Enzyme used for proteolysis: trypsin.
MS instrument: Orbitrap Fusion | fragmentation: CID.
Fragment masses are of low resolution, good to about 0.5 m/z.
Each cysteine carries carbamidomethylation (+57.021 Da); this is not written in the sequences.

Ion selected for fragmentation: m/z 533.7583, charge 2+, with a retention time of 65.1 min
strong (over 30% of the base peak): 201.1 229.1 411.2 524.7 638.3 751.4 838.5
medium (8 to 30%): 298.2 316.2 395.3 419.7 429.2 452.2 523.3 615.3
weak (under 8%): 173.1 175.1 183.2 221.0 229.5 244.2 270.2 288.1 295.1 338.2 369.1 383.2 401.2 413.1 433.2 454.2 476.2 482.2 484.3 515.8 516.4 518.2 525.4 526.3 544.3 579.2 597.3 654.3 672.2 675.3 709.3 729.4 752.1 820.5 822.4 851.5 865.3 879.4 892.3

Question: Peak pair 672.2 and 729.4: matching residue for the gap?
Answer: For a gap of 57.2, the match is glycine (G), with residue mass 57.0.

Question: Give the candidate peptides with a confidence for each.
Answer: DLSIDAGGYR
Assignment confidence: firm, 99%

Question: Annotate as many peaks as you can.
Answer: y1+ (175.1); y2+ (338.2); y3+ (395.3); y4+ (452.2); y5+ (523.3); y6+ (638.3); y7+ (751.4); y8+ (838.5); y8++ (419.7); b2+ (229.1); b3+ (316.2); b4+ (429.2); b5+ (544.3); b6+ (615.3); b7+ (672.2); b8+ (729.4); b3-H2O+ (298.2); b4-H2O+ (411.2); b6-H2O+ (597.3); b7-H2O+ (654.3); a2+ (201.1); prec-H2O++ (524.7)

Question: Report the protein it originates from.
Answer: Amine oxidase (AB1Y20_022951, A0AB34JET0), residues 145 to 154.

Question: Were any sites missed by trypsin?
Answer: No, none.